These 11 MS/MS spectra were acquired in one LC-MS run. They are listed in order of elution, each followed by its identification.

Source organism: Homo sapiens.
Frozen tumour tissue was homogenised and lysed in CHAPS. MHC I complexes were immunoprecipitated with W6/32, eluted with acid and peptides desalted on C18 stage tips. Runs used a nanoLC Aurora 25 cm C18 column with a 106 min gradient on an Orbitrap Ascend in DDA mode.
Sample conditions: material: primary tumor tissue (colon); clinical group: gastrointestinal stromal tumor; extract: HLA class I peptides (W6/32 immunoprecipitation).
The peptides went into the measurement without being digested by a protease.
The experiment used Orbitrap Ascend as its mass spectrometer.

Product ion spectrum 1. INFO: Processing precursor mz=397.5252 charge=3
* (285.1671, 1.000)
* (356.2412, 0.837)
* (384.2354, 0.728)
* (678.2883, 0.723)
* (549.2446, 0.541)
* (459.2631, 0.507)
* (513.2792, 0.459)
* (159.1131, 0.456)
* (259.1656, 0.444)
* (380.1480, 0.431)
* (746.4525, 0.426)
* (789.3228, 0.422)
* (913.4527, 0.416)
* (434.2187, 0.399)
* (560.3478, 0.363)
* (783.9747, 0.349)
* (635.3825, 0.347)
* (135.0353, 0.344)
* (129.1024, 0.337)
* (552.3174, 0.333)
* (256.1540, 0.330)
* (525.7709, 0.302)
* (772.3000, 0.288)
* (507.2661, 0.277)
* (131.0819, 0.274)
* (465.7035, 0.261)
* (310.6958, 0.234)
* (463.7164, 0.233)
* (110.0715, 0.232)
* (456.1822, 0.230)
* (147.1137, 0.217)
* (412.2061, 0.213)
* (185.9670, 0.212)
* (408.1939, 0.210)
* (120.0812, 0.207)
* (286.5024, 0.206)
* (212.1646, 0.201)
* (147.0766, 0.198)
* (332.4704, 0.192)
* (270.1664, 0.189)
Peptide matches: {"RQVEEDRQM": "confident"}
Modifications: none
Bond coverage: 6 of 8
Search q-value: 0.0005
Fragment matches:
* (285.1671, 1.000) b_2
* (356.2412, 0.837) a_3
* (384.2354, 0.728) b_3
* (678.2883, 0.723) y_5
* (549.2446, 0.541) y_4
* (459.2631, 0.507) ?
* (513.2792, 0.459) b_4
* (159.1131, 0.456) ?
* (259.1656, 0.444) ?
* (380.1480, 0.431) ?
* (746.4525, 0.426) ?
* (789.3228, 0.422) y_6-H2O
* (913.4527, 0.416) b_7
* (434.2187, 0.399) y_3
* (560.3478, 0.363) ?
* (783.9747, 0.349) ?
* (635.3825, 0.347) ?
* (135.0353, 0.344) ?
* (129.1024, 0.337) ?
* (552.3174, 0.333) ?
* (256.1540, 0.330) ?
* (525.7709, 0.302) ?
* (772.3000, 0.288) ?
* (507.2661, 0.277) ?
* (131.0819, 0.274) ?
* (465.7035, 0.261) ?
* (310.6958, 0.234) ?
* (463.7164, 0.233) ?
* (110.0715, 0.232) ?
* (456.1822, 0.230) ?
* (147.1137, 0.217) ?
* (412.2061, 0.213) ?
* (185.9670, 0.212) ?
* (408.1939, 0.210) ?
* (120.0812, 0.207) ?
* (286.5024, 0.206) ?
* (212.1646, 0.201) ?
* (147.0766, 0.198) ?
* (332.4704, 0.192) ?
* (270.1664, 0.189) ?

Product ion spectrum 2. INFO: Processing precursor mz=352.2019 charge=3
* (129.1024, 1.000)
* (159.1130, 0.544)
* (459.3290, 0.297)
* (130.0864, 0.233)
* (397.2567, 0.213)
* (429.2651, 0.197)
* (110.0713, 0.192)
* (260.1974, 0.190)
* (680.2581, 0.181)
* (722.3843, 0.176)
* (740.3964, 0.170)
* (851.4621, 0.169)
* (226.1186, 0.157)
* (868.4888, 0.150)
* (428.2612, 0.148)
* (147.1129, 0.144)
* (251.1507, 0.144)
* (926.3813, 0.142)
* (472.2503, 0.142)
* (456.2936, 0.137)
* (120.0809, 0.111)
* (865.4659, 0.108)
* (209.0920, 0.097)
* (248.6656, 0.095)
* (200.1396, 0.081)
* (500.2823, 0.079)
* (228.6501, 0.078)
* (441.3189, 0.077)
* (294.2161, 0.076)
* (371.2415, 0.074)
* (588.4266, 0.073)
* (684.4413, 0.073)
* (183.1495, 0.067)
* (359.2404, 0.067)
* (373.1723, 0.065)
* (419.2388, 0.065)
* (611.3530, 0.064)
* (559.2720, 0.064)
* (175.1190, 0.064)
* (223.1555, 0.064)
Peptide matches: {"SVKEDVHLK": "confident"}
Modifications: none
Bond coverage: 7 of 8
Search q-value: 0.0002
Fragment matches:
* (129.1024, 1.000) y_1-H2O
* (159.1130, 0.544) a_2
* (459.3290, 0.297) ?
* (130.0864, 0.233) y_1-NH3
* (397.2567, 0.213) y_3
* (429.2651, 0.197) ?
* (110.0713, 0.192) immonium H
* (260.1974, 0.190) y_2
* (680.2581, 0.181) ?
* (722.3843, 0.176) y_6-H2O
* (740.3964, 0.170) y_6
* (851.4621, 0.169) y_7-NH3
* (226.1186, 0.157) ?
* (868.4888, 0.150) y_7
* (428.2612, 0.148) ?
* (147.1129, 0.144) y_1
* (251.1507, 0.144) ?
* (926.3813, 0.142) ?
* (472.2503, 0.142) ?
* (456.2936, 0.137) ?
* (120.0809, 0.111) ?
* (865.4659, 0.108) ?
* (209.0920, 0.097) ?
* (248.6656, 0.095) y_4(2+)
* (200.1396, 0.081) ?
* (500.2823, 0.079) ?
* (228.6501, 0.078) ?
* (441.3189, 0.077) ?
* (294.2161, 0.076) ?
* (371.2415, 0.074) ?
* (588.4266, 0.073) ?
* (684.4413, 0.073) ?
* (183.1495, 0.067) ?
* (359.2404, 0.067) ?
* (373.1723, 0.065) int. KED
* (419.2388, 0.065) ?
* (611.3530, 0.064) y_5
* (559.2720, 0.064) b_5
* (175.1190, 0.064) ?
* (223.1555, 0.064) ?

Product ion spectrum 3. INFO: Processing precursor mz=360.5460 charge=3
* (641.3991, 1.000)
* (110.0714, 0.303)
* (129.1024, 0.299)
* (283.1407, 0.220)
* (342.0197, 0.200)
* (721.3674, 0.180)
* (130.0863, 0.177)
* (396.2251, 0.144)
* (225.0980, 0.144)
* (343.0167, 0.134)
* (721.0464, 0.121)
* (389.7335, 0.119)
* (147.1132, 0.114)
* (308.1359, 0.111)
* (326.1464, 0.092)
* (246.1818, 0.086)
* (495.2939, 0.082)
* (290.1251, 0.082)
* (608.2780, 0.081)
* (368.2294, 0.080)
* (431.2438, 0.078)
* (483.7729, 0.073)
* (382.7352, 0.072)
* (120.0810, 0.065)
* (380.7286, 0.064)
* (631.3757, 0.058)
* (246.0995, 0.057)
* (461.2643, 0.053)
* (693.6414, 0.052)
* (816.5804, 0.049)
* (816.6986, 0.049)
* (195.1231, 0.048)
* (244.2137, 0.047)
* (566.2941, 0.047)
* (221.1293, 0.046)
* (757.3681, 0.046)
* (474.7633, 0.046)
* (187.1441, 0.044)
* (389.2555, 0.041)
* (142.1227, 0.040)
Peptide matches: {"ITSHPGQIVK": "confident"}
Modifications: none
Bond coverage: 6 of 9
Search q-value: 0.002
Fragment matches:
* (641.3991, 1.000) y_6
* (110.0714, 0.303) immonium H
* (129.1024, 0.299) y_1-H2O
* (283.1407, 0.220) int. PGQ
* (342.0197, 0.200) ?
* (721.3674, 0.180) b_7
* (130.0863, 0.177) y_1-NH3
* (396.2251, 0.144) int. PGQI
* (225.0980, 0.144) int. SH
* (343.0167, 0.134) ?
* (721.0464, 0.121) ?
* (389.7335, 0.119) y_7(2+)
* (147.1132, 0.114) y_1
* (308.1359, 0.111) int. TSH-H2O
* (326.1464, 0.092) int. TSH
* (246.1818, 0.086) y_2
* (495.2939, 0.082) int. PGQIV
* (290.1251, 0.082) ?
* (608.2780, 0.081) ?
* (368.2294, 0.080) ?
* (431.2438, 0.078) ?
* (483.7729, 0.073) y_9(2+)
* (382.7352, 0.072) ?
* (120.0810, 0.065) ?
* (380.7286, 0.064) ?
* (631.3757, 0.058) ?
* (246.0995, 0.057) ?
* (461.2643, 0.053) ?
* (693.6414, 0.052) ?
* (816.5804, 0.049) ?
* (816.6986, 0.049) ?
* (195.1231, 0.048) ?
* (244.2137, 0.047) ?
* (566.2941, 0.047) ?
* (221.1293, 0.046) ?
* (757.3681, 0.046) ?
* (474.7633, 0.046) y_9-H2O(2+)
* (187.1441, 0.044) a_2
* (389.2555, 0.041) ?
* (142.1227, 0.040) ?

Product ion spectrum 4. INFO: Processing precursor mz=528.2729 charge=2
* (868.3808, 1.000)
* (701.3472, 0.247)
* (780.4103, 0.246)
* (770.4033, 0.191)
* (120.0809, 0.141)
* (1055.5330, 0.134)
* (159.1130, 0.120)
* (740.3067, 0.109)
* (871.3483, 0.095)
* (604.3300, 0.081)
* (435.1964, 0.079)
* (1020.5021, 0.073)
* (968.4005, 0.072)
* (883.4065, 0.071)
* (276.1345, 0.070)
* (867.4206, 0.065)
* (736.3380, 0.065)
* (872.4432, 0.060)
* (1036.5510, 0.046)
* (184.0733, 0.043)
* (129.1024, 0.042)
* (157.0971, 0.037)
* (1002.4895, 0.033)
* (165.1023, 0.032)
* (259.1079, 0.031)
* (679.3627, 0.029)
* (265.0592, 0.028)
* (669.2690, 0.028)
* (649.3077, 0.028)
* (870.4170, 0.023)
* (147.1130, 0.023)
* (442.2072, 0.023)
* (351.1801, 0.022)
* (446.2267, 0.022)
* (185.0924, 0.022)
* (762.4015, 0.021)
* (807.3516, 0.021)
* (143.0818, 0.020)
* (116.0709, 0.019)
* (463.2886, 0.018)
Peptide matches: {"FQTTDTKSK": "confident"}
Modifications: none
Bond coverage: 4 of 8
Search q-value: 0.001
Fragment matches:
* (868.3808, 1.000) ?
* (701.3472, 0.247) ?
* (780.4103, 0.246) y_7
* (770.4033, 0.191) ?
* (120.0809, 0.141) immonium F
* (1055.5330, 0.134) parent
* (159.1130, 0.120) ?
* (740.3067, 0.109) ?
* (871.3483, 0.095) ?
* (604.3300, 0.081) ?
* (435.1964, 0.079) ?
* (1020.5021, 0.073) ?
* (968.4005, 0.072) ?
* (883.4065, 0.071) ?
* (276.1345, 0.070) b_2
* (867.4206, 0.065) ?
* (736.3380, 0.065) ?
* (872.4432, 0.060) ?
* (1036.5510, 0.046) ?
* (184.0733, 0.043) ?
* (129.1024, 0.042) y_1-H2O
* (157.0971, 0.037) ?
* (1002.4895, 0.033) ?
* (165.1023, 0.032) ?
* (259.1079, 0.031) b_2-NH3
* (679.3627, 0.029) y_6
* (265.0592, 0.028) ?
* (669.2690, 0.028) ?
* (649.3077, 0.028) ?
* (870.4170, 0.023) ?
* (147.1130, 0.023) y_1
* (442.2072, 0.023) ?
* (351.1801, 0.022) ?
* (446.2267, 0.022) y_8-NH3(2+)
* (185.0924, 0.022) ?
* (762.4015, 0.021) y_7-H2O
* (807.3516, 0.021) ?
* (143.0818, 0.020) ?
* (116.0709, 0.019) ?
* (463.2886, 0.018) y_4
Likely interfering peptide: SPMAERSMM[Oxidation]/2 at m/z 528.22, with b_2 185.09, y_5 669.27, y_6 740.31, y_7 871.35, y_8 968.40

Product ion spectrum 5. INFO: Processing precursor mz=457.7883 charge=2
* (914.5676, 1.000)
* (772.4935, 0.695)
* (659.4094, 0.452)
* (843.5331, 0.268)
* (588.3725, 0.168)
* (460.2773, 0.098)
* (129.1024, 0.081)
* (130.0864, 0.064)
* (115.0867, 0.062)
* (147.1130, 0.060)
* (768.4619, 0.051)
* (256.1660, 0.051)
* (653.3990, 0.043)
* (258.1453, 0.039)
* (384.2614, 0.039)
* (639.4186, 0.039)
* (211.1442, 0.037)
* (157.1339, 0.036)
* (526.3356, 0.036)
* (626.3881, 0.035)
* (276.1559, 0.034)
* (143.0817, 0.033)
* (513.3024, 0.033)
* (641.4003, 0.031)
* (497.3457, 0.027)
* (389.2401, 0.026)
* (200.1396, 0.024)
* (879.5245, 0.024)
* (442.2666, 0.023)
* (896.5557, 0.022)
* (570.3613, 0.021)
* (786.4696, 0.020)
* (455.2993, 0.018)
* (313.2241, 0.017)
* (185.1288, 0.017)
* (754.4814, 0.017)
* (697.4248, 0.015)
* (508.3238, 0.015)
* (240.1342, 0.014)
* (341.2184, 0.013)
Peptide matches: {"AALAKAIEK": "confident"}
Modifications: none
Bond coverage: 8 of 8
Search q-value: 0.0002
Fragment matches:
* (914.5676, 1.000) parent
* (772.4935, 0.695) y_7
* (659.4094, 0.452) y_6
* (843.5331, 0.268) y_8
* (588.3725, 0.168) y_5
* (460.2773, 0.098) y_4
* (129.1024, 0.081) y_1-H2O
* (130.0864, 0.064) y_1-NH3
* (115.0867, 0.062) a_2
* (147.1130, 0.060) y_1
* (768.4619, 0.051) b_8
* (256.1660, 0.051) b_3
* (653.3990, 0.043) ?
* (258.1453, 0.039) y_2-H2O
* (384.2614, 0.039) int. ALAK
* (639.4186, 0.039) b_7
* (211.1442, 0.037) ?
* (157.1339, 0.036) int. AL-CO
* (526.3356, 0.036) b_6
* (626.3881, 0.035) ?
* (276.1559, 0.034) y_2
* (143.0817, 0.033) b_2
* (513.3024, 0.033) ?
* (641.4003, 0.031) y_6-H2O
* (497.3457, 0.027) ?
* (389.2401, 0.026) y_3
* (200.1396, 0.024) int. AK
* (879.5245, 0.024) ?
* (442.2666, 0.023) y_4-H2O
* (896.5557, 0.022) ?
* (570.3613, 0.021) y_5-H2O
* (786.4696, 0.020) ?
* (455.2993, 0.018) b_5
* (313.2241, 0.017) int. LAK
* (185.1288, 0.017) int. AL
* (754.4814, 0.017) y_7-H2O
* (697.4248, 0.015) ?
* (508.3238, 0.015) b_6-H2O
* (240.1342, 0.014) ?
* (341.2184, 0.013) ?

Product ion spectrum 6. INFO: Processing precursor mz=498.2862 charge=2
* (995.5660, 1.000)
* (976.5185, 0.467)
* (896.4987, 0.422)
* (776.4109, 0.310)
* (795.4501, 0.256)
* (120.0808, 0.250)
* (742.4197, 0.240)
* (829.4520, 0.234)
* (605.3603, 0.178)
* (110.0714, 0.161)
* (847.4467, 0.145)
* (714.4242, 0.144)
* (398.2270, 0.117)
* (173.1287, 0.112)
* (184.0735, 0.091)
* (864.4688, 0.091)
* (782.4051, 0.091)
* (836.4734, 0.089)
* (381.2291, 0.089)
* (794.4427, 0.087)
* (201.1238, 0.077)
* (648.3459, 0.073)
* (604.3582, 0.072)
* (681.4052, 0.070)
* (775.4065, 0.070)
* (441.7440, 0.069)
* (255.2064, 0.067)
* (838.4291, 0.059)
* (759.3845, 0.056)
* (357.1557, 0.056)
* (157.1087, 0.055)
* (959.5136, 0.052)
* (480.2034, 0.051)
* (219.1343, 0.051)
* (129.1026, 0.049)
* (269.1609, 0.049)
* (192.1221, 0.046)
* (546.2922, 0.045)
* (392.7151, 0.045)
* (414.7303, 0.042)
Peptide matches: {"VTNGKNIHL": "confident"}
Modifications: none
Bond coverage: 5 of 8
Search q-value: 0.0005
Fragment matches:
* (995.5660, 1.000) parent
* (976.5185, 0.467) ?
* (896.4987, 0.422) y_8
* (776.4109, 0.310) ?
* (795.4501, 0.256) y_7
* (120.0808, 0.250) ?
* (742.4197, 0.240) ?
* (829.4520, 0.234) ?
* (605.3603, 0.178) ?
* (110.0714, 0.161) immonium H
* (847.4467, 0.145) b_8-NH3
* (714.4242, 0.144) ?
* (398.2270, 0.117) y_7(2+)
* (173.1287, 0.112) a_2
* (184.0735, 0.091) ?
* (864.4688, 0.091) b_8
* (782.4051, 0.091) ?
* (836.4734, 0.089) a_8
* (381.2291, 0.089) ?
* (794.4427, 0.087) ?
* (201.1238, 0.077) b_2
* (648.3459, 0.073) ?
* (604.3582, 0.072) ?
* (681.4052, 0.070) y_6
* (775.4065, 0.070) ?
* (441.7440, 0.069) ?
* (255.2064, 0.067) ?
* (838.4291, 0.059) ?
* (759.3845, 0.056) ?
* (357.1557, 0.056) ?
* (157.1087, 0.055) ?
* (959.5136, 0.052) ?
* (480.2034, 0.051) ?
* (219.1343, 0.051) ?
* (129.1026, 0.049) ?
* (269.1609, 0.049) y_2
* (192.1221, 0.046) ?
* (546.2922, 0.045) ?
* (392.7151, 0.045) ?
* (414.7303, 0.042) ?

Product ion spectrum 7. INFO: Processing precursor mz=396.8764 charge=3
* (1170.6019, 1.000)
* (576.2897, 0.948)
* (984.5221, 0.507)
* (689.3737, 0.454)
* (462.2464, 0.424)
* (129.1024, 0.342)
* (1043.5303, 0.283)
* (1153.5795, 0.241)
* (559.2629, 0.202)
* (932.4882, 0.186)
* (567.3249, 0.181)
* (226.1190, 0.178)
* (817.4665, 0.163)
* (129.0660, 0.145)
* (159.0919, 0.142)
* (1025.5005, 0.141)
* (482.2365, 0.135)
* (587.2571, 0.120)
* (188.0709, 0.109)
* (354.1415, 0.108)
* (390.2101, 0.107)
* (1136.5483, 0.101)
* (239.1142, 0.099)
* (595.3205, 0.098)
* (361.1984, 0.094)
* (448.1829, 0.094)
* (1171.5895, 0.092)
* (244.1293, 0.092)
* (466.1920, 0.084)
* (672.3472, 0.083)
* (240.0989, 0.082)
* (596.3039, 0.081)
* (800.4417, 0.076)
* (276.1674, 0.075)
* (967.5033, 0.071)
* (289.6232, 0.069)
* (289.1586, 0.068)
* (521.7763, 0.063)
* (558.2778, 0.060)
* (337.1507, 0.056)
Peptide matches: {"QQDKLNTRW": "confident"}
Modifications: none
Bond coverage: 7 of 8
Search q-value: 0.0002
Fragment matches:
* (1170.6019, 1.000) ?
* (576.2897, 0.948) y_4
* (984.5221, 0.507) b_8
* (689.3737, 0.454) y_5
* (462.2464, 0.424) y_3
* (129.1024, 0.342) ?
* (1043.5303, 0.283) y_8-NH3
* (1153.5795, 0.241) ?
* (559.2629, 0.202) y_4-NH3
* (932.4882, 0.186) y_7
* (567.3249, 0.181) ?
* (226.1190, 0.178) ?
* (817.4665, 0.163) y_6
* (129.0660, 0.145) ?
* (159.0919, 0.142) immonium W
* (1025.5005, 0.141) ?
* (482.2365, 0.135) b_4-H2O
* (587.2571, 0.120) ?
* (188.0709, 0.109) ?
* (354.1415, 0.108) b_3-H2O
* (390.2101, 0.107) ?
* (1136.5483, 0.101) ?
* (239.1142, 0.099) b_2-H2O
* (595.3205, 0.098) b_5-H2O
* (361.1984, 0.094) y_2
* (448.1829, 0.094) ?
* (1171.5895, 0.092) ?
* (244.1293, 0.092) int. DK
* (466.1920, 0.084) ?
* (672.3472, 0.083) y_5-NH3
* (240.0989, 0.082) b_2-NH3
* (596.3039, 0.081) b_5-NH3
* (800.4417, 0.076) y_6-NH3
* (276.1674, 0.075) ?
* (967.5033, 0.071) b_8-NH3
* (289.6232, 0.069) ?
* (289.1586, 0.068) ?
* (521.7763, 0.063) y_8-H2O(2+)
* (558.2778, 0.060) y_4-H2O
* (337.1507, 0.056) ?

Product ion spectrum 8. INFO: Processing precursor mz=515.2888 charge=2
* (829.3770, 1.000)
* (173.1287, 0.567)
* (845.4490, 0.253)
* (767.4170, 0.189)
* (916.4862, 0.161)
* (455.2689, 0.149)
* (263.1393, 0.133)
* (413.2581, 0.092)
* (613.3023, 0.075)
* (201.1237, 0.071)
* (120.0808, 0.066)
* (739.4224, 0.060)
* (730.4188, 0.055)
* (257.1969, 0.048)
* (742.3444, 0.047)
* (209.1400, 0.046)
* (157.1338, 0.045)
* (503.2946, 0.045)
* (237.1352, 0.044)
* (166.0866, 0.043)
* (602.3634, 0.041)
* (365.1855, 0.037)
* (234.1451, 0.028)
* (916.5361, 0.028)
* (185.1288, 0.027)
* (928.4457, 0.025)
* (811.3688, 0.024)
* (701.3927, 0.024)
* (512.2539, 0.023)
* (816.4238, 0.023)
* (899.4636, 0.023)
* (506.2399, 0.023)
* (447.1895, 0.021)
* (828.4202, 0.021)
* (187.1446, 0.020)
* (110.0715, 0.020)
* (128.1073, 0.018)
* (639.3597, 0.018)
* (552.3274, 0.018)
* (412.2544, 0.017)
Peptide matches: {"IADQVRSQL": "confident"}
Modifications: none
Bond coverage: 5 of 8
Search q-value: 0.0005
Fragment matches:
* (829.3770, 1.000) ?
* (173.1287, 0.567) ?
* (845.4490, 0.253) y_7
* (767.4170, 0.189) ?
* (916.4862, 0.161) y_8
* (455.2689, 0.149) ?
* (263.1393, 0.133) ?
* (413.2581, 0.092) ?
* (613.3023, 0.075) ?
* (201.1237, 0.071) ?
* (120.0808, 0.066) ?
* (739.4224, 0.060) ?
* (730.4188, 0.055) y_6
* (257.1969, 0.048) ?
* (742.3444, 0.047) ?
* (209.1400, 0.046) ?
* (157.1338, 0.045) a_2
* (503.2946, 0.045) y_4
* (237.1352, 0.044) ?
* (166.0866, 0.043) ?
* (602.3634, 0.041) y_5
* (365.1855, 0.037) ?
* (234.1451, 0.028) ?
* (916.5361, 0.028) ?
* (185.1288, 0.027) b_2
* (928.4457, 0.025) ?
* (811.3688, 0.024) ?
* (701.3927, 0.024) ?
* (512.2539, 0.023) ?
* (816.4238, 0.023) ?
* (899.4636, 0.023) y_8-NH3
* (506.2399, 0.023) ?
* (447.1895, 0.021) ?
* (828.4202, 0.021) y_7-NH3
* (187.1446, 0.020) ?
* (110.0715, 0.020) ?
* (128.1073, 0.018) ?
* (639.3597, 0.018) ?
* (552.3274, 0.018) ?
* (412.2544, 0.017) ?
Likely interfering peptide: TVSETFMSK/2 at m/z 515.25, with b_2 201.12, y_2 234.15, y_3 365.19, y_4 512.25, y_5 613.30, y_6 742.34, y_7 829.38, y_8 928.45

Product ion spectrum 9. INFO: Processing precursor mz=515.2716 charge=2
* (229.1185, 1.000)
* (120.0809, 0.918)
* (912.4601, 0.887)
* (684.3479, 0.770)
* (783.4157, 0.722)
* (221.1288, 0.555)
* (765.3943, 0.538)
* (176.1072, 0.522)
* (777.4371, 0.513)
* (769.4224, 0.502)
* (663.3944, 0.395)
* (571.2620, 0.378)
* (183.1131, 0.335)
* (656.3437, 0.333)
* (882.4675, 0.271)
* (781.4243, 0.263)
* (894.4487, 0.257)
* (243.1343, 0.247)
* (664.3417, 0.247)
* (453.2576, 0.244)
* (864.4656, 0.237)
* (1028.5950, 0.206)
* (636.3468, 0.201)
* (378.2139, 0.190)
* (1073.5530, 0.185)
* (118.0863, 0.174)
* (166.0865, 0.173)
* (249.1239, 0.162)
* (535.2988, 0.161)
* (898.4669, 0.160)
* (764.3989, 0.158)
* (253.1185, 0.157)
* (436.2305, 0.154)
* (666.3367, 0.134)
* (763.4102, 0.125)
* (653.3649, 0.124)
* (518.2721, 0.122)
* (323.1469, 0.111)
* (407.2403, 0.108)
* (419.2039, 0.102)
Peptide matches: {"FTQGHIVEV": "confident"}
Modifications: none
Bond coverage: 7 of 8
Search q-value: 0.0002
Fragment matches:
* (229.1185, 1.000) y_2-H2O
* (120.0809, 0.918) immonium F
* (912.4601, 0.887) b_8
* (684.3479, 0.770) b_6
* (783.4157, 0.722) b_7
* (221.1288, 0.555) a_2
* (765.3943, 0.538) ?
* (176.1072, 0.522) ?
* (777.4371, 0.513) ?
* (769.4224, 0.502) ?
* (663.3944, 0.395) ?
* (571.2620, 0.378) b_5
* (183.1131, 0.335) ?
* (656.3437, 0.333) ?
* (882.4675, 0.271) y_8
* (781.4243, 0.263) y_7
* (894.4487, 0.257) b_8-H2O
* (243.1343, 0.247) ?
* (664.3417, 0.247) ?
* (453.2576, 0.244) ?
* (864.4656, 0.237) y_8-H2O
* (1028.5950, 0.206) ?
* (636.3468, 0.201) ?
* (378.2139, 0.190) ?
* (1073.5530, 0.185) ?
* (118.0863, 0.174) y_1
* (166.0865, 0.173) ?
* (249.1239, 0.162) b_2
* (535.2988, 0.161) ?
* (898.4669, 0.160) ?
* (764.3989, 0.158) y_7-NH3
* (253.1185, 0.157) ?
* (436.2305, 0.154) int. QGHI
* (666.3367, 0.134) b_6-H2O
* (763.4102, 0.125) y_7-H2O
* (653.3649, 0.124) y_6
* (518.2721, 0.122) ?
* (323.1469, 0.111) int. QGH
* (407.2403, 0.108) int. GHIV
* (419.2039, 0.102) ?

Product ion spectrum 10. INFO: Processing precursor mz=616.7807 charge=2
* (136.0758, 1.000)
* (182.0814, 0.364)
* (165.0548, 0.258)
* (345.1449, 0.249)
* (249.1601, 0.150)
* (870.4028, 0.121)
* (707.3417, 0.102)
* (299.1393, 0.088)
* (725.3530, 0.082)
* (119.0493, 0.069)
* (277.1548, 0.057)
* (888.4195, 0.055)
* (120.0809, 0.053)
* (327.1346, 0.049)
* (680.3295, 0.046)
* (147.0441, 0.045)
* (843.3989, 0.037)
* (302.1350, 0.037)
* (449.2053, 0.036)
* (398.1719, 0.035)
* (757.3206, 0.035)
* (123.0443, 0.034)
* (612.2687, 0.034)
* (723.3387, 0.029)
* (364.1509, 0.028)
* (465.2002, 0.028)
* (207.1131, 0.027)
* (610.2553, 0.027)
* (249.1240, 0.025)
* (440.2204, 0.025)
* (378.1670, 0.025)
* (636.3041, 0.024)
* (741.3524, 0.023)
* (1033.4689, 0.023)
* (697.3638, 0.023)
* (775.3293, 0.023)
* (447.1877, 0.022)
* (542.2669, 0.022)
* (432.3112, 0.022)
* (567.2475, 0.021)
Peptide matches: {"YLFTEAYYY": "confident"}
Modifications: none
Bond coverage: 4 of 8
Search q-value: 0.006
Fragment matches:
* (136.0758, 1.000) immonium Y
* (182.0814, 0.364) y_1
* (165.0548, 0.258) ?
* (345.1449, 0.249) y_2
* (249.1601, 0.150) a_2
* (870.4028, 0.121) b_7-H2O
* (707.3417, 0.102) b_6-H2O
* (299.1393, 0.088) ?
* (725.3530, 0.082) b_6
* (119.0493, 0.069) ?
* (277.1548, 0.057) b_2
* (888.4195, 0.055) b_7
* (120.0809, 0.053) immonium F
* (327.1346, 0.049) y_2-H2O
* (680.3295, 0.046) ?
* (147.0441, 0.045) ?
* (843.3989, 0.037) ?
* (302.1350, 0.037) int. TEA
* (449.2053, 0.036) int. FTEA
* (398.1719, 0.035) int. AYY
* (757.3206, 0.035) ?
* (123.0443, 0.034) ?
* (612.2687, 0.034) ?
* (723.3387, 0.029) ?
* (364.1509, 0.028) int. EAY
* (465.2002, 0.028) int. TEAY
* (207.1131, 0.027) ?
* (610.2553, 0.027) ?
* (249.1240, 0.025) int. FT
* (440.2204, 0.025) ?
* (378.1670, 0.025) int. FTE
* (636.3041, 0.024) b_5-H2O
* (741.3524, 0.023) ?
* (1033.4689, 0.023) b_8-H2O
* (697.3638, 0.023) ?
* (775.3293, 0.023) ?
* (447.1877, 0.022) ?
* (542.2669, 0.022) ?
* (432.3112, 0.022) ?
* (567.2475, 0.021) ?

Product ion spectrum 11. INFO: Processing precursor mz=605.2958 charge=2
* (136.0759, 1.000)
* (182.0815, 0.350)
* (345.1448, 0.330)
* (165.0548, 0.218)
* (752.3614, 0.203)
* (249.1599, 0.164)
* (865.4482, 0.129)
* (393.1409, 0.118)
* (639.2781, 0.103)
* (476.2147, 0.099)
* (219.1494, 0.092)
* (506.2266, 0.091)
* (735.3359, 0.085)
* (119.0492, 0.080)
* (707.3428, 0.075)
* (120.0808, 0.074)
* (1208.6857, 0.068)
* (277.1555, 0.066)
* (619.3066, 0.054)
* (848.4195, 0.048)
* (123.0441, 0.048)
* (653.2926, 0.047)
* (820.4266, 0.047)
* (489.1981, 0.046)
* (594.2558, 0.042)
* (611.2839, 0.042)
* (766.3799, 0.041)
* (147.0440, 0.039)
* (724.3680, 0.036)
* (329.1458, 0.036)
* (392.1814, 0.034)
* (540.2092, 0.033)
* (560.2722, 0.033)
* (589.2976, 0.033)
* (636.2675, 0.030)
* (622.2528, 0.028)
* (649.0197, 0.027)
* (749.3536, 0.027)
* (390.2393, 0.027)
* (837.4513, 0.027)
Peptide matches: {"FVNDYILYY": "confident"}
Modifications: none
Bond coverage: 5 of 8
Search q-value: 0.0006
Fragment matches:
* (136.0759, 1.000) immonium Y
* (182.0815, 0.350) y_1
* (345.1448, 0.330) y_2
* (165.0548, 0.218) ?
* (752.3614, 0.203) b_6
* (249.1599, 0.164) int. YI-CO
* (865.4482, 0.129) b_7
* (393.1409, 0.118) int. NDY
* (639.2781, 0.103) b_5
* (476.2147, 0.099) b_4
* (219.1494, 0.092) a_2
* (506.2266, 0.091) int. NDYI
* (735.3359, 0.085) b_6-NH3
* (119.0492, 0.080) ?
* (707.3428, 0.075) ?
* (120.0808, 0.074) immonium F
* (1208.6857, 0.068) ?
* (277.1555, 0.066) int. YI
* (619.3066, 0.054) ?
* (848.4195, 0.048) b_7-NH3
* (123.0441, 0.048) ?
* (653.2926, 0.047) ?
* (820.4266, 0.047) ?
* (489.1981, 0.046) ?
* (594.2558, 0.042) ?
* (611.2839, 0.042) a_5
* (766.3799, 0.041) ?
* (147.0440, 0.039) ?
* (724.3680, 0.036) a_6
* (329.1458, 0.036) int. VND
* (392.1814, 0.034) int. DYI
* (540.2092, 0.033) ?
* (560.2722, 0.033) ?
* (589.2976, 0.033) ?
* (636.2675, 0.030) ?
* (622.2528, 0.028) b_5-NH3
* (649.0197, 0.027) ?
* (749.3536, 0.027) ?
* (390.2393, 0.027) int. YIL
* (837.4513, 0.027) a_7